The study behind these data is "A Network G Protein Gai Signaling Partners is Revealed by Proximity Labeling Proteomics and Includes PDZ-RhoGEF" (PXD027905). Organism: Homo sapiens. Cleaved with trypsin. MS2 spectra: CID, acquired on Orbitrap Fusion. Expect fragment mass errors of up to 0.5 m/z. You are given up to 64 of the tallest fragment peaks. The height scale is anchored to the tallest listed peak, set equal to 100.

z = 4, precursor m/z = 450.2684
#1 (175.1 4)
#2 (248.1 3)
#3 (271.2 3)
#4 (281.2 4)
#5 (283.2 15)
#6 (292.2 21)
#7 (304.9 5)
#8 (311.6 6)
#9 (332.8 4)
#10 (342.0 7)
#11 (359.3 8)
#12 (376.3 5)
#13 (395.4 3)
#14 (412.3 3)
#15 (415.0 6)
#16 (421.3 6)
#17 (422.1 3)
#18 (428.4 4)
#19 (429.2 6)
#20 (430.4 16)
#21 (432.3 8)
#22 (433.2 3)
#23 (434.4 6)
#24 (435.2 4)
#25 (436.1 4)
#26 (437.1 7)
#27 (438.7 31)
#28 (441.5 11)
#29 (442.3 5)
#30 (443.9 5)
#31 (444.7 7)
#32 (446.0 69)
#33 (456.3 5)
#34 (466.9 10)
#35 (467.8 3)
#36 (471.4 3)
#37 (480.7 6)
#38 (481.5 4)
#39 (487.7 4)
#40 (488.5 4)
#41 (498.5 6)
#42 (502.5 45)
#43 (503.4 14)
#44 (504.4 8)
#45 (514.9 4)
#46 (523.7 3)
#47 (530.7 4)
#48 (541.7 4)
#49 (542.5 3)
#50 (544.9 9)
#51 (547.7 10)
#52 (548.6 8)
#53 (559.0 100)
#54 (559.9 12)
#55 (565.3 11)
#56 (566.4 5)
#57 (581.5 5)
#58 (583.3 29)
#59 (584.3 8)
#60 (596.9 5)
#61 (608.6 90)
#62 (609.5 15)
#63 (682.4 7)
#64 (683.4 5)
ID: (tmt)-K(tmt)GQC(cam)ALVHSALR [very strong, 99%]
Modifications: a TMT 6/10/11-plex tag on the N-terminus, a TMT 6/10/11-plex tag on K1 and carbamidomethylation on C4 | Mass error: -0.2 ppm | Share of listed intensity explained: 45% | Bonds covered: 6 of 11 | Organism: Homo sapiens
Assignments:
#1 (175.1 4) (y1)
#2 (248.1 3) (?)
#3 (271.2 3) (?)
#4 (281.2 4) (?)
#5 (283.2 15) (?)
#6 (292.2 21) (y5++)
#7 (304.9 5) (?)
#8 (311.6 6) (?)
#9 (332.8 4) (?)
#10 (342.0 7) (?)
#11 (359.3 8) (y3)
#12 (376.3 5) (?)
#13 (395.4 3) (?)
#14 (412.3 3) (?)
#15 (415.0 6) (?)
#16 (421.3 6) (?)
#17 (422.1 3) (?)
#18 (428.4 4) (?)
#19 (429.2 6) (?)
#20 (430.4 16) (?)
#21 (432.3 8) (?)
#22 (433.2 3) (?)
#23 (434.4 6) (?)
#24 (435.2 4) (?)
#25 (436.1 4) (?)
#26 (437.1 7) (?)
#27 (438.7 31) (?)
#28 (441.5 11) (?)
#29 (442.3 5) (?)
#30 (443.9 5) (?)
#31 (444.7 7) (?)
#32 (446.0 69) (?)
#33 (456.3 5) (?)
#34 (466.9 10) (b4++)
#35 (467.8 3) (?)
#36 (471.4 3) (?)
#37 (480.7 6) (?)
#38 (481.5 4) (?)
#39 (487.7 4) (?)
#40 (488.5 4) (?)
#41 (498.5 6) (?)
#42 (502.5 45) (b5++)
#43 (503.4 14) (?)
#44 (504.4 8) (?)
#45 (514.9 4) (?)
#46 (523.7 3) (?)
#47 (530.7 4) (?)
#48 (541.7 4) (?)
#49 (542.5 3) (?)
#50 (544.9 9) (?)
#51 (547.7 10) (?)
#52 (548.6 8) (?)
#53 (559.0 100) (b6++)
#54 (559.9 12) (?)
#55 (565.3 11) (y5-H2O)
#56 (566.4 5) (?)
#57 (581.5 5) (?)
#58 (583.3 29) (y5)
#59 (584.3 8) (y5 M+1)
#60 (596.9 5) (?)
#61 (608.6 90) (b7++)
#62 (609.5 15) (?)
#63 (682.4 7) (y6)
#64 (683.4 5) (?)